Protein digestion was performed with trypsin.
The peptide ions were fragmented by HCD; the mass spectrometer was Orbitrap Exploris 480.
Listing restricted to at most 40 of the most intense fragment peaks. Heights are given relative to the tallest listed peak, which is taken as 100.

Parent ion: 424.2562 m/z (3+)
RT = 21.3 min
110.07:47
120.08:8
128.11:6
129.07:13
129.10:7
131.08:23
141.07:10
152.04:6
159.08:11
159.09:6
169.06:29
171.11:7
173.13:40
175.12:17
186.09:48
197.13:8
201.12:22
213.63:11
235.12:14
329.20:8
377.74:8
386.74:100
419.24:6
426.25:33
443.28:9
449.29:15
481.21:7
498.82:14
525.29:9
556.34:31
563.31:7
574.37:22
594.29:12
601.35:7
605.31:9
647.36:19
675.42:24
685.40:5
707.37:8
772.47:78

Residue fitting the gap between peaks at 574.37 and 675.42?
The peaks are 101.05 apart, matching threonine (T) with residue mass 101.05.

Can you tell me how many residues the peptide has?
Number of residues: 12.

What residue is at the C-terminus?
Arginine, i.e. R.

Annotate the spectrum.
y1 +R: 175.12
y5: 574.37
y6 +T: 675.42
y7 +P: 772.47
y7++: 386.74
y8++ +I: 443.28
b2 +GQ: 186.09
y7-H2O++: 377.74
b2-NH3: 169.06
TG-CO internal: 131.08
TG-H2O internal: 141.07
TG internal: 159.08
LS-CO internal: 173.13
LS internal: 201.12

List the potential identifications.
GQLSIPTGTLKR (prob. 99%)

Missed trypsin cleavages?
The missed-cleavage count is 1, with no cut after K11.

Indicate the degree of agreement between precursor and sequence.
The m/z should be 424.2541 in theory, so the error is +4.9 ppm.

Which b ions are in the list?
b2.

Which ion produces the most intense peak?
The m/z 386.74 peak is y7++, meaning the last 7 residues (PTGTLKR), charge 2+.